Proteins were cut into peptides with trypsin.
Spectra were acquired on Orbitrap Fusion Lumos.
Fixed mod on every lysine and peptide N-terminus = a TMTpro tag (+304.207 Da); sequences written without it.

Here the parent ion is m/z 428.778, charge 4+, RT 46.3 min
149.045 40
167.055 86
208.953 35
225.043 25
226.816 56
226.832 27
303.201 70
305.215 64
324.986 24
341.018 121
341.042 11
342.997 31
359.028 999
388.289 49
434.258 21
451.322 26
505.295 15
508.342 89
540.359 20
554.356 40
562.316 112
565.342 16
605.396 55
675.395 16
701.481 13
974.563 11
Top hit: EAGLKPGK - secure, 99%
Modifications: only the fixed ones | Bonds covered: 7 of 7 | Measured neutral mass: 1711.083 Da | Order not shown by the fragments: none
Fragment ions:
- y3²⁺, 303.201
- tag ion, 305.215
- b1, 434.258
- y1, 451.322
- b2, 505.295
- y2, 508.342
- b5²⁺, 554.356
- b3, 562.316
- y3, 605.396
- b4, 675.395